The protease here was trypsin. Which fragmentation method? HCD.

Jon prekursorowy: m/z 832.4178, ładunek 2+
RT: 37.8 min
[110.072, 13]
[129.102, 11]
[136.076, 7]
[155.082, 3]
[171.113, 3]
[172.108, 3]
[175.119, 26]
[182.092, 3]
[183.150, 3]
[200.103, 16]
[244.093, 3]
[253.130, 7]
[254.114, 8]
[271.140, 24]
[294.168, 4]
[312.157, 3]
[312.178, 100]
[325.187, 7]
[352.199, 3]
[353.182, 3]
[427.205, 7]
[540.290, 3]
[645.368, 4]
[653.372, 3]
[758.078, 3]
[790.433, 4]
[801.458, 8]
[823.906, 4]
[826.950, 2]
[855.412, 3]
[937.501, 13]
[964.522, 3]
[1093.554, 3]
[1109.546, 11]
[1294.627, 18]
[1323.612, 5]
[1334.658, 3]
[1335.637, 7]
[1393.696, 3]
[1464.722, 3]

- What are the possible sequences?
  QAAVGQGDFHLLDHR
ID confidence: confident
Runners-up: none

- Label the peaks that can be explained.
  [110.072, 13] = imm H
[129.102, 11] = ?
[136.076, 7] = ?
[155.082, 3] = ?
[171.113, 3] = AV internal
[172.108, 3] = a2
[175.119, 26] = y1
[182.092, 3] = b2-H2O
[183.150, 3] = ?
[200.103, 16] = b2
[244.093, 3] = ?
[253.130, 7] = b3-H2O
[254.114, 8] = b3-NH3
[271.140, 24] = b3
[294.168, 4] = y2-H2O
[312.157, 3] = ?
[312.178, 100] = y2
[325.187, 7] = ?
[352.199, 3] = b4-H2O
[353.182, 3] = b4-NH3
[427.205, 7] = y3
[540.290, 3] = y4
[645.368, 4] = ?
[653.372, 3] = y5
[758.078, 3] = ?
[790.433, 4] = y6
[801.458, 8] = ?
[823.906, 4] = p-NH3²⁺
[826.950, 2] = ?
[855.412, 3] = ?
[937.501, 13] = y7
[964.522, 3] = ?
[1093.554, 3] = ?
[1109.546, 11] = y9
[1294.627, 18] = y11
[1323.612, 5] = ?
[1334.658, 3] = b13-H2O
[1335.637, 7] = b13-NH3
[1393.696, 3] = y12
[1464.722, 3] = y13
Probable co-eluting peptide: QDVDDEYGVSQALAR/2 at m/z 833.39, with b2 244.093, y6 645.368, y8 801.458, y9 964.522, y12 1323.612